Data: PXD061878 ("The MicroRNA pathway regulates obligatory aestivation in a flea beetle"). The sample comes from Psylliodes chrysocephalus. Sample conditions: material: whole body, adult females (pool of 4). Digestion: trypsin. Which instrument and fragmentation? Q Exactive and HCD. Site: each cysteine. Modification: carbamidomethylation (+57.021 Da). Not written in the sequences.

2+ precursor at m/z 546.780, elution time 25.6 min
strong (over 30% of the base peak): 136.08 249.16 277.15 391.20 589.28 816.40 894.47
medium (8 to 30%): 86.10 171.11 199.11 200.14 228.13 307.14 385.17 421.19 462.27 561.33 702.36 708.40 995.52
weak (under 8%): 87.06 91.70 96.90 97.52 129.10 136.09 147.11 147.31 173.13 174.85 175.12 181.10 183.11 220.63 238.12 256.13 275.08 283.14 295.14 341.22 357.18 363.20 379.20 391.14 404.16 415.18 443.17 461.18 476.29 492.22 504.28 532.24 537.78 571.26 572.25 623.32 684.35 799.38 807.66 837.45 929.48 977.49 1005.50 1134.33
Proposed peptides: {"YLNLPANCK": "99%"}
PTMs: only the fixed ones
Explained intensity: 72%
Cleavages seen: 8 of 8
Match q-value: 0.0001
Source protein: Apolipophorin (PSYICH_LOCUS3168, A0A9P0CET2)
Order taken from the database: none
Fragment ions:
* 147.11 = y1 +K
* 307.14 = y2 +C
* 421.19 = y3 +N
* 492.22 = y4 +A
* 589.28 = y5 +P
* 295.14 = y5 2+
* 702.36 = y6 +L
* 816.40 = y7 +N
* 929.48 = y8 +L
* 277.15 = b2 +YL
* 391.20 = b3 +N
* 504.28 = b4 +L
* 129.10 = y1-H2O
* 404.16 = y3-NH3
* 572.25 = y5-NH3
* 799.38 = y7-NH3
* 249.16 = a2
* 363.20 = a3
* 476.29 = a4
* 200.14 = internal-LN-CO
* 228.13 = internal-LN
* 275.08 = internal-NC
* 283.14 = internal-PAN
* 341.22 = internal-LNL
* 443.17 = internal-PANC
* 86.10 = L/I immonium
* 87.06 = N immonium
* 136.08 = Y immonium